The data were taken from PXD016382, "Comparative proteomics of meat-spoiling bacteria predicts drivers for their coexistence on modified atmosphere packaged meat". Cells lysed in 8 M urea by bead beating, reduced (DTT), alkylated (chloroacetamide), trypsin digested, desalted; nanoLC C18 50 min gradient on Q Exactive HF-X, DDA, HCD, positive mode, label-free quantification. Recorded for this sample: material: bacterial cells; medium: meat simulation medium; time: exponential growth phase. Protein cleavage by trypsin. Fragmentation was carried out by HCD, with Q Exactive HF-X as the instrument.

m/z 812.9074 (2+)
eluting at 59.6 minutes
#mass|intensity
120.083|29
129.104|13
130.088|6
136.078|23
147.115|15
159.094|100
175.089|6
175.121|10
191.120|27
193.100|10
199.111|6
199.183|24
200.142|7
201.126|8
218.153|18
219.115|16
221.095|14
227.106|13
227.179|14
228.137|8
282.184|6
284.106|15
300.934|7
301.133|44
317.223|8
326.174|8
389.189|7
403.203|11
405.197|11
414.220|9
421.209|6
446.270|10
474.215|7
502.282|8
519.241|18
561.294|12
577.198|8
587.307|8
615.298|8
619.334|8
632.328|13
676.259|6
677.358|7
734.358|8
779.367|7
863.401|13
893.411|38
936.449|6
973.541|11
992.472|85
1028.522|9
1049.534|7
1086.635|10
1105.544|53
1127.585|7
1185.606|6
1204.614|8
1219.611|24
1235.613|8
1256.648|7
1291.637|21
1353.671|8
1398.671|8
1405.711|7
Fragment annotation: 175.12 (y1 +R) | 619.33 (y5) | 734.36 (y6 +D) | 863.40 (y7 +E) | 1105.54 (y9 +LE) | 1204.61 (y10 +V) | 1291.64 (y11 +S) | 221.10 (b2 +GY) | 421.21 (b4 +IS) | 403.20 (b4-H2O) | 193.10 (a2) | 136.08 (immonium Y)
Candidates:
  GYISVLEEDAEMIR	0.90
Modifications: none | Molecular formula: C70H113N17O25S | Matched intensity: 19% | Organism: Carnobacterium divergens